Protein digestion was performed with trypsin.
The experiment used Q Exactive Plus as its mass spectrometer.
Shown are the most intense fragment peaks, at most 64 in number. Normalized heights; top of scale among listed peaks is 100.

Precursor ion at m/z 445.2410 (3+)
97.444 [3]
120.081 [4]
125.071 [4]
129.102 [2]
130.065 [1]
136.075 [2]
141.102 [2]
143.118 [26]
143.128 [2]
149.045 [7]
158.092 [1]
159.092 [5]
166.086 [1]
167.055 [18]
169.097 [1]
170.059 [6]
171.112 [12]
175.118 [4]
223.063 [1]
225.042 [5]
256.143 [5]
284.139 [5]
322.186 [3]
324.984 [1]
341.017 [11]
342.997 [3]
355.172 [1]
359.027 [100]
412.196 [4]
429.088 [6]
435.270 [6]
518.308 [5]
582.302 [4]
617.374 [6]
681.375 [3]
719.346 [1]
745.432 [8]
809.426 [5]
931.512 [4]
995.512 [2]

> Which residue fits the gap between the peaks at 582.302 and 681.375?
The gap comes to 99.073. The residue that fits is valine (V), residue mass 99.068.

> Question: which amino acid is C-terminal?
It is arginine (R).

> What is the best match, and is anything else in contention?
GIAPWQVM(+15.99)LFR
Estimated confidence: 0.99
Lower-ranked matches: -

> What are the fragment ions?
a2 at 143.118, b2 at 171.112, y6-CH4SO at 745.432, y3 at 435.270, y5-CH4SO at 617.374, y4-CH4SO at 518.308, imm. W at 159.092, y6 at 809.426, y1 at 175.118, y7-CH4SO at 931.512, imm. F at 120.081, int PWQ at 412.196, y4 at 582.302, y2 at 322.186, y5 at 681.375, y7 at 995.512, y1-NH3 at 158.092

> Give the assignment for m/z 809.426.
The ion y6 gives the peak at m/z 809.426; it corresponds to the last 6 residues (QVMLFR), charge 1+.

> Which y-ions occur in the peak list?
y1, y2, y3, y4, y5, y6 and y7.

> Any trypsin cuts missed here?
Count: 0.

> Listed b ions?
b2.